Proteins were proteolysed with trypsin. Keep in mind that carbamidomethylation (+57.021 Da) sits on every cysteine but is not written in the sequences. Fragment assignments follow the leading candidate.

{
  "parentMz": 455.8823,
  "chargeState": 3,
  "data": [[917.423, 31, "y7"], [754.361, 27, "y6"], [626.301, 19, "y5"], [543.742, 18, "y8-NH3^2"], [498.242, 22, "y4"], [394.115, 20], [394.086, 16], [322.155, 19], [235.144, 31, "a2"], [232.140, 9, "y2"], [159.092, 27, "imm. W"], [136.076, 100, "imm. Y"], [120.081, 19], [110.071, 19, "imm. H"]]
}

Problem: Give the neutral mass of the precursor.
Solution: 1364.625 Da, obtained as 3 × (m/z − 1.00728).

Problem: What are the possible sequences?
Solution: VYWYQQHEGR, confident, 99%

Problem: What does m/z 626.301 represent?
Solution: For m/z 626.301, the assignment is y5: the last 5 residues (QHEGR), charge 1+.

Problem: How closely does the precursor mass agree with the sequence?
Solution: By calculation the m/z is 455.8827, which means an error of -0.8 ppm.